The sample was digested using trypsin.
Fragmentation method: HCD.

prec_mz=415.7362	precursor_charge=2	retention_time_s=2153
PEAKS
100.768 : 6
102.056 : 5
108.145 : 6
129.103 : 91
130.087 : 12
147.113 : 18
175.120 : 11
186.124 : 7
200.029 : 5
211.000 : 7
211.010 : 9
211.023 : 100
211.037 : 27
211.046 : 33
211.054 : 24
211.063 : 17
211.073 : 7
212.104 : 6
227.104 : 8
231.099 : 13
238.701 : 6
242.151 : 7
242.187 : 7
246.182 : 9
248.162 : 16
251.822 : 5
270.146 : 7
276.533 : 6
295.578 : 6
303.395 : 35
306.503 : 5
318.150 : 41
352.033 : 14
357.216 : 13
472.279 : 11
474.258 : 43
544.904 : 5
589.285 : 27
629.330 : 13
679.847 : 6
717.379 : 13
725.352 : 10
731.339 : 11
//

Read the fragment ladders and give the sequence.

A neutral mass of 829.458 Da follows from the precursor at m/z 415.7362 with charge 2+.

Take water plus a proton (19.018) as the start and read the y series from the C-terminus:
y1 147.113: +128.095 = K
y2 248.162: +101.049 = T
y4 474.258: +226.096 = a gap, perhaps E + P
y5 589.285: +115.027 = D
y6 717.379: +128.094 = K
End of the y ladder to MH+: 113.09 = L/I

Start at 1.007 (a proton) and follow the b series from the N-terminus:
b2 242.187: +241.180 = a gap, perhaps K + L/I
b3 357.216: +115.029 = D

From these steps alone: LKD<226.096>TK. L is written for L/I.

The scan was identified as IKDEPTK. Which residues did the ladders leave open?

226.096: EP, 226.095 by calculation
Calculated mass 829.455 Da; observed 829.458 Da.

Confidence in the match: probable
Interpreted peaks: 147.113 = y1 | 248.162 = y2 | 474.258 = y4 | 589.285 = y5 | 717.379 = y6 | 242.187 = b2 | 357.216 = b3 | 129.103 = y1-H2O | 130.087 = y1-NH3 | 102.056 = immonium E